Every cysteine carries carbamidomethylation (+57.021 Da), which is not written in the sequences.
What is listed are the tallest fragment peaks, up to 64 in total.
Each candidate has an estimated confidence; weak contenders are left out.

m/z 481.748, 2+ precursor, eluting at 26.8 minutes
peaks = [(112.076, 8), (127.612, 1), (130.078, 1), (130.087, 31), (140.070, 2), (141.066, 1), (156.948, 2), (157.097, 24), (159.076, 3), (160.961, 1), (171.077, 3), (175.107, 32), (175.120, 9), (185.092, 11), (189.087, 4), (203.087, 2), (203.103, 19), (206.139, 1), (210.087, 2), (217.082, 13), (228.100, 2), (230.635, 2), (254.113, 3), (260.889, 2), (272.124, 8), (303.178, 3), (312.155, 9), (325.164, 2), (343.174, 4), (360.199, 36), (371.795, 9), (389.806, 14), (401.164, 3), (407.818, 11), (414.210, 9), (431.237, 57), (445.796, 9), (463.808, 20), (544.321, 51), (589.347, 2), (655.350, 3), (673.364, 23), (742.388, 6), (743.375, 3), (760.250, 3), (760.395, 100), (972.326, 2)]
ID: TTSELAGQR - 99%
Modifications: none
Matched intensity: 70%
Backbone bonds with an ion: 7 of 8
Protein match: Break repair meiotic recombinase recruitment factor 1 (BRME1, Q0VDD7)
Residues: 505-513
Taxon: Homo sapiens
Matched peaks:
175.120	y(1)
303.178	y(2)
360.199	y(3)
431.237	y(4)
544.321	y(5)
673.364	y(6)
760.395	y(7)
203.103	b(2)
343.174	y(3)-NH3
414.210	y(4)-NH3
655.350	y(6)-H2O
742.388	y(7)-H2O
743.375	y(7)-NH3
185.092	b(2)-H2O
272.124	b(3)-H2O
401.164	b(4)-H2O
175.107	a(2)
171.077	int. TS-H2O
189.087	int. TS
217.082	int. SE

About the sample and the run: Origin (species): Homo sapiens. Spectra were acquired by HCD fragmentation.